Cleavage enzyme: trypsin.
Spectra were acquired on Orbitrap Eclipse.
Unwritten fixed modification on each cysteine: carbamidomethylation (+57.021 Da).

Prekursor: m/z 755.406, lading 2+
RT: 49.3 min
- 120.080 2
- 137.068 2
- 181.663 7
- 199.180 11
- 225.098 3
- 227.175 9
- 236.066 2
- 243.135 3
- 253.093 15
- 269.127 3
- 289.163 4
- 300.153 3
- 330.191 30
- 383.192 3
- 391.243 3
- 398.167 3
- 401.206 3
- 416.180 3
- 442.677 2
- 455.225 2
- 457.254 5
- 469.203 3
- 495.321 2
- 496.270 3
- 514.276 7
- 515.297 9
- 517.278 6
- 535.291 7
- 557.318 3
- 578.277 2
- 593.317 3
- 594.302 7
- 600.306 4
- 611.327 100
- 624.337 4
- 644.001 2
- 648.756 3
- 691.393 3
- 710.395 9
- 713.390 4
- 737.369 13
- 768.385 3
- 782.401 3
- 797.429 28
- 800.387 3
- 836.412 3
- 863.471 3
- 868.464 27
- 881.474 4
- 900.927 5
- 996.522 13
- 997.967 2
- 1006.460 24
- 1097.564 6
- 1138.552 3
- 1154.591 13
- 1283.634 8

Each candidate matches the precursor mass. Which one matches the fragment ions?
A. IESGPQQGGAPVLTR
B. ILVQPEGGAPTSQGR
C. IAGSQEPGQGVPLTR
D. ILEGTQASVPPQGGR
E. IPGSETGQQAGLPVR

ILEGTQASVPPQGGR, listed as D.

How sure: 99%
Assigned peaks:
m/z 611.33: y6
m/z 797.43: y8
m/z 868.46: y9
m/z 1154.59: y12
m/z 199.18: a2
m/z 710.40: y7
m/z 227.18: b2
m/z 1283.63: y13
m/z 514.28: y5
m/z 594.30: y6-NH3
m/z 1097.56: y11
m/z 881.47: b9-H2O
m/z 624.34: b6-H2O
m/z 289.16: y3
m/z 713.39: b7
m/z 416.18: EGTQ internal
m/z 782.40: b8-H2O
m/z 401.21: LEGT internal
m/z 300.15: LEG internal
m/z 243.14: LE internal